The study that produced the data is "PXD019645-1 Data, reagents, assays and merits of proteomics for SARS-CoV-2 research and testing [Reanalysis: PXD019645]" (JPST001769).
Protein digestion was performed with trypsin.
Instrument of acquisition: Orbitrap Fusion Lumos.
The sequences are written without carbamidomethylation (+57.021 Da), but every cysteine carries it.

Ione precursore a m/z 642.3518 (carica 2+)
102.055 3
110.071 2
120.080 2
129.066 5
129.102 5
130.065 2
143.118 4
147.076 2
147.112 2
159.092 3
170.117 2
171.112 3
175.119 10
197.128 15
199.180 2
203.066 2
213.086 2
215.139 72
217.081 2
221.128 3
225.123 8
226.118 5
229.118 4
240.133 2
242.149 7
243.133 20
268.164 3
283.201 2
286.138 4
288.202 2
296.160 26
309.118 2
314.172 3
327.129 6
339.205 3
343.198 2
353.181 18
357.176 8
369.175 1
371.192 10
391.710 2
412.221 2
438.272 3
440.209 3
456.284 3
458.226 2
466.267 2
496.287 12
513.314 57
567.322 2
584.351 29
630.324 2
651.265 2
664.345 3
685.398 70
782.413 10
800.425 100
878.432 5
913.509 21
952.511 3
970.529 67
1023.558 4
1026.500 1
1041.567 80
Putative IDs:
  EIAGLDTAPQIR (prob. 0.99)
Mods: none
Precursor mass error: +0.7 ppm
Order taken from the database: E1-I2, P9-Q10
Peak assignments: 175.12 y1, 288.20 y2, 513.31 y4, 584.35 y5, 685.40 y6, 800.43 y7, 913.51 y8, 970.53 y9, 1041.57 y10, 243.13 b2, 314.17 b3, 371.19 b4, 496.29 y4-NH3, 567.32 y5-NH3, 782.41 y7-H2O, 391.71 y7-H2O^2+, 952.51 y9-H2O, 1023.56 y10-H2O, 225.12 b2-H2O, 296.16 b3-H2O, 353.18 b4-H2O, 466.27 b5-H2O, 102.06 a1, 215.14 a2, 343.20 a4, 129.07 int AG, 143.12 int GL-CO, 171.11 int GL, 217.08 int DT, 226.12 int PQ, 229.12 int LD, 242.15 int QI, 286.14 int GLD, 339.21 int PQI, 357.18 int AGLD